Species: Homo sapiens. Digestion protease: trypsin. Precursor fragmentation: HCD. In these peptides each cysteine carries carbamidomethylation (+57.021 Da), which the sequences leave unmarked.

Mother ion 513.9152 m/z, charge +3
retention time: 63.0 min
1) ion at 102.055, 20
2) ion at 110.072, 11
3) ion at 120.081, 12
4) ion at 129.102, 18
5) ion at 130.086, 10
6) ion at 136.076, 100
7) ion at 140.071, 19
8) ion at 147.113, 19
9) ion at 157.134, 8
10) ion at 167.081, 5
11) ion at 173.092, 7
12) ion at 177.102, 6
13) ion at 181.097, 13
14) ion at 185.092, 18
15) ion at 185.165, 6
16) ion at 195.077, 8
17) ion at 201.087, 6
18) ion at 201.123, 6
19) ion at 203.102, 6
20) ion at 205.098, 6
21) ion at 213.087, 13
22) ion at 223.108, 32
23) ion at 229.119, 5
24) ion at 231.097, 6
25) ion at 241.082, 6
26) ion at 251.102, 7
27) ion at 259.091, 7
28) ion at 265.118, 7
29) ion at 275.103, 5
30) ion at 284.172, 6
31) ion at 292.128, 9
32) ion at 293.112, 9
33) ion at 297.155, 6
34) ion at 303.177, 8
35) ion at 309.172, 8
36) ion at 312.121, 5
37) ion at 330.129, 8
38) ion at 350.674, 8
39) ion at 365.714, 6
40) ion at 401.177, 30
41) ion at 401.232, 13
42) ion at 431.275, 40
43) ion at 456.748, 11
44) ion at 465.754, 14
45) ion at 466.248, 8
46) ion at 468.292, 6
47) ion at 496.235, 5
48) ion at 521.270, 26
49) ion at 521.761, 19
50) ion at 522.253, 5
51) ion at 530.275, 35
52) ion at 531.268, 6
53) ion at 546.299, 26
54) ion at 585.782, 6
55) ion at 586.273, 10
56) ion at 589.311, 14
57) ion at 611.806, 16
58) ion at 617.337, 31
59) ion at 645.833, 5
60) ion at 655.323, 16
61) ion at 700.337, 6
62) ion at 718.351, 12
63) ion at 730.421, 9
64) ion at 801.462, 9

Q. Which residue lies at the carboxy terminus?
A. Residue: lysine (K).

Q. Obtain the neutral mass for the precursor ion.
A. Subtract 1.00728 from the m/z and multiply the result by 3: 1538.724 Da.

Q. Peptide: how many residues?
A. 13 residues in total.

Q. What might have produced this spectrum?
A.
  ETSYEEALAN(deam)QRK (confidence 95%)

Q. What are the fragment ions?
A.
136.076 → Y immonium
431.275 → y3+
530.275 → y9++
223.108 → int. SY-CO
617.337 → y5+
546.299 → y4+
521.270 → y9-H2O++
102.055 → a1+
521.761 → y9-NH3++
147.113 → y1+
129.102 → y1-H2O+
655.323 → y11++
611.806 → y10++
465.754 → y8++
213.087 → b2-H2O+
401.232 → y7++
456.748 → y8-H2O++
130.086 → y1-NH3+
730.421 → y6+
293.112 → int. YE
801.462 → y7+
330.129 → int. EEA
309.172 → y5++
265.118 → int. YE-CO
251.102 → int. SY
259.091 → int. EE
173.092 → int. EA-CO
365.714 → y6++
231.097 → b2+
203.102 → a2+
201.087 → int. EA
241.082 → int. EE-H2O
275.103 → int. YE-H2O
312.121 → int. EEA-H2O

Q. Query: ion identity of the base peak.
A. At m/z 136.076: Y immonium, corresponding to the immonium ion of tyrosine.